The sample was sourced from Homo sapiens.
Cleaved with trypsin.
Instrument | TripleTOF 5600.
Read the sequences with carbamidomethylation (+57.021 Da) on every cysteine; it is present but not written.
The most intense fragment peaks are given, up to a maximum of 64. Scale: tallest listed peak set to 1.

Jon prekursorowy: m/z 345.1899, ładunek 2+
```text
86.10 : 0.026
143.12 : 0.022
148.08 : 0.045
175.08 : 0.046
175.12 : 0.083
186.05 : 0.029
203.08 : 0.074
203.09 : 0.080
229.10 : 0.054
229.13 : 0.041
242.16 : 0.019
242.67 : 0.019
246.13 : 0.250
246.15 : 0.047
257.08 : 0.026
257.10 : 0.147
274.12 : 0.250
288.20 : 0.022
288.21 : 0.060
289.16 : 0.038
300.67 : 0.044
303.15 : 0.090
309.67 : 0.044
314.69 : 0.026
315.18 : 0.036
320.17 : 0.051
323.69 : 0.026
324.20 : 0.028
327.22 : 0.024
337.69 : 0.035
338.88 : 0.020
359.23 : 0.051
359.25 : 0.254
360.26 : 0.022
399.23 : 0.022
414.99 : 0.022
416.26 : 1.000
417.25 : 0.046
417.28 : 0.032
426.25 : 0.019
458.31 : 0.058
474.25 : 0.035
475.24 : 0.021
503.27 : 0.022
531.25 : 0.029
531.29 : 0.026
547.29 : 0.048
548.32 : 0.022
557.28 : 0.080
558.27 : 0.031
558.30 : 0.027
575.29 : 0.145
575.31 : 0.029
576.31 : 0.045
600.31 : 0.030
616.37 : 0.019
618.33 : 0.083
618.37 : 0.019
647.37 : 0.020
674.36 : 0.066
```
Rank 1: MAAGLAR
Confidence: 0.75
Alternative assignments: AGMALAR [0.15]
Precursor neutral mass: 688.365 Da
Annotation under the best match:
```text
86.10 : 0.026 = immonium L/I
143.12 : 0.022 = ?
148.08 : 0.045 = ?
175.08 : 0.046 = ?
175.12 : 0.083 = y(1)
186.05 : 0.029 = ?
203.08 : 0.074 = ?
203.09 : 0.080 = b(2)
229.10 : 0.054 = ?
229.13 : 0.041 = y(2)-NH3
242.16 : 0.019 = ?
242.67 : 0.019 = ?
246.13 : 0.250 = a(3)
246.15 : 0.047 = y(2)
257.08 : 0.026 = ?
257.10 : 0.147 = ?
274.12 : 0.250 = b(3)
288.20 : 0.022 = ?
288.21 : 0.060 = ?
289.16 : 0.038 = ?
300.67 : 0.044 = ?
303.15 : 0.090 = ?
309.67 : 0.044 = ?
314.69 : 0.026 = ?
315.18 : 0.036 = ?
320.17 : 0.051 = ?
323.69 : 0.026 = ?
324.20 : 0.028 = ?
327.22 : 0.024 = ?
337.69 : 0.035 = ?
338.88 : 0.020 = ?
359.23 : 0.051 = ?
359.25 : 0.254 = y(3)
360.26 : 0.022 = ?
399.23 : 0.022 = y(4)-NH3
414.99 : 0.022 = ?
416.26 : 1.000 = y(4)
417.25 : 0.046 = ?
417.28 : 0.032 = ?
426.25 : 0.019 = ?
458.31 : 0.058 = ?
474.25 : 0.035 = ?
475.24 : 0.021 = ?
503.27 : 0.022 = ?
531.25 : 0.029 = ?
531.29 : 0.026 = ?
547.29 : 0.048 = ?
548.32 : 0.022 = ?
557.28 : 0.080 = ?
558.27 : 0.031 = ?
558.30 : 0.027 = ?
575.29 : 0.145 = ?
575.31 : 0.029 = ?
576.31 : 0.045 = ?
600.31 : 0.030 = ?
616.37 : 0.019 = ?
618.33 : 0.083 = ?
618.37 : 0.019 = ?
647.37 : 0.020 = ?
674.36 : 0.066 = ?
```